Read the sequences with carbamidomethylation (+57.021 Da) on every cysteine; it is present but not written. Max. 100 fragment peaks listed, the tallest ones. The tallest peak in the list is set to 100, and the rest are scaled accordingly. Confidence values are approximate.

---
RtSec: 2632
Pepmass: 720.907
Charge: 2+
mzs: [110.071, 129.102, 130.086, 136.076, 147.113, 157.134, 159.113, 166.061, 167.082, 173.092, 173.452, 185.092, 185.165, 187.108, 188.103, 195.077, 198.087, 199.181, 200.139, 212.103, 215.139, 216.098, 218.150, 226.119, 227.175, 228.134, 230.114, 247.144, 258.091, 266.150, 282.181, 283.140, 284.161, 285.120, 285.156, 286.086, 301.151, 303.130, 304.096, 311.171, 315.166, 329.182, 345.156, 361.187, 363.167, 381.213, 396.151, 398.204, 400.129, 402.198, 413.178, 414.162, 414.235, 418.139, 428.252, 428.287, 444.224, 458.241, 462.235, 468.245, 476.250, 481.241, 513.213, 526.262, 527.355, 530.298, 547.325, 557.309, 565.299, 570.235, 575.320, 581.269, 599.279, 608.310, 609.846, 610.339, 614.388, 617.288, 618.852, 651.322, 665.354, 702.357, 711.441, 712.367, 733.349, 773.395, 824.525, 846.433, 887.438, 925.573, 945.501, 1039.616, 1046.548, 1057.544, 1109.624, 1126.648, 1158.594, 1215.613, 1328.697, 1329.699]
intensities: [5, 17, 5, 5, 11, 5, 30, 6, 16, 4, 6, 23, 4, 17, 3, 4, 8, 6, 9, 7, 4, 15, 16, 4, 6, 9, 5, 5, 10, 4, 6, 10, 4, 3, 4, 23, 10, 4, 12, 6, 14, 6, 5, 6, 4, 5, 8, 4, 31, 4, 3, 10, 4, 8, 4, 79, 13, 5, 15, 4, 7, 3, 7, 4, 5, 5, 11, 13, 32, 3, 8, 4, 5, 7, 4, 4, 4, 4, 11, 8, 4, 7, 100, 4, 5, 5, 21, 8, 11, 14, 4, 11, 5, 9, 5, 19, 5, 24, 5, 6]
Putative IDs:
1. SVQSNTLPSVPIAK (0.99)
Mods: none
Matched intensity: 44%
Bond coverage: 11 of 13
Identified fragments: y1 = 147.11, y2 = 218.15, y4 = 428.29, y5 = 527.36, y6 = 614.39, y7 = 711.44, y8 = 824.53, y9 = 925.57, y10 = 1039.62, y11 = 1126.65, b2 = 187.11, b3 = 315.17, b4 = 402.20, b6 = 617.29, y1-H2O = 129.10, y1-NH3 = 130.09, y2-H2O = 200.14, y11-NH3 = 1109.62, y12-H2O++ = 618.85, b6-H2O = 599.28, b7-H2O = 712.37, a2 = 159.11, int(PSV-H2O) = 266.15, int(PIA) = 282.18, int(PSV) = 284.16, int(SNT-H2O) = 285.12, int(SNT) = 303.13, int(NTL-H2O) = 311.17, int(NTL) = 329.18, int(PSVP) = 381.21

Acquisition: The study's record names Sulfurospirillum multivorans and Sulfurospirillum cavolei NBRC 109482. The sample: material: cells; extract: crude extract, short SDS gel cleanup. The proteins had been digested by trypsin. Acquisition details: instrument Orbitrap Fusion, fragmentation HCD.